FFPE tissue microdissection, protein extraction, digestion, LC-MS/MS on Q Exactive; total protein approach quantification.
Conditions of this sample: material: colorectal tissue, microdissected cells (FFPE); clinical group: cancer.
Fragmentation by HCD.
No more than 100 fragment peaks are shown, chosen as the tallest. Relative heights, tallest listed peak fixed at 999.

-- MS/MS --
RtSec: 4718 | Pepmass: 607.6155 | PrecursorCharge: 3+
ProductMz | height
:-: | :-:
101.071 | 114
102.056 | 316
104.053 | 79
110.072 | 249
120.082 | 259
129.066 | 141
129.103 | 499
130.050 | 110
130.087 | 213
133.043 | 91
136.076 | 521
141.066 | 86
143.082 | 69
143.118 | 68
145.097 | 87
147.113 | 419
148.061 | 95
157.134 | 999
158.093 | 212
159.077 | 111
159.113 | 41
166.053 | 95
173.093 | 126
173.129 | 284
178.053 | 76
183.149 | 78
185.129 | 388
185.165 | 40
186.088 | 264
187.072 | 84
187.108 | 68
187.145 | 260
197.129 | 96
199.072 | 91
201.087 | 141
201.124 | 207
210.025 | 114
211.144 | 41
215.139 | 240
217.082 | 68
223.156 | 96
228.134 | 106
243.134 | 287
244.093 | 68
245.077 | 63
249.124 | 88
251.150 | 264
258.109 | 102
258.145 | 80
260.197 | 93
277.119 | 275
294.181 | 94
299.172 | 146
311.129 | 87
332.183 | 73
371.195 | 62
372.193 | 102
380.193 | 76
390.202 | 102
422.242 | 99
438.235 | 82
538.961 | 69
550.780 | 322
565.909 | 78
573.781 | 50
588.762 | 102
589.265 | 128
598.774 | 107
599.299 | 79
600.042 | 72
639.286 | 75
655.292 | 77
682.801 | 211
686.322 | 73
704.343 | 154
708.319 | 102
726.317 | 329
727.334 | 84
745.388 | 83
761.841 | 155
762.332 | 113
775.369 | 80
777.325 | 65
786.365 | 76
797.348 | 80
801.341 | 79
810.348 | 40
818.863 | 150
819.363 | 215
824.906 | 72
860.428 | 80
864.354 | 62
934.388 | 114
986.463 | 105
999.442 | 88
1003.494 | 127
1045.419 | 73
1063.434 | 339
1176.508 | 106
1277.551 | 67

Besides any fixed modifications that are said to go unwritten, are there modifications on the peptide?
No, there is none to report.

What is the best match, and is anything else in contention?
ALNASSTIEDDHEGSFK
Est. probability: 0.99

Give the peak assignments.
147.11,y1
294.18,y2
438.24,y4
704.34,y6
819.36,y7
934.39,y8
1063.43,y9
1176.51,y10
588.76,y10++
639.29,y11++
682.80,y12++
726.32,y13++
761.84,y14++
818.86,y15++
185.13,b2
299.17,b3
129.10,y1-H2O
130.09,y1-NH3
686.32,y6-H2O
1045.42,y9-H2O
810.35,y15-NH3++
157.13,a2
102.06,E immonium
110.07,H immonium
120.08,F immonium
589.27,y10++ isotope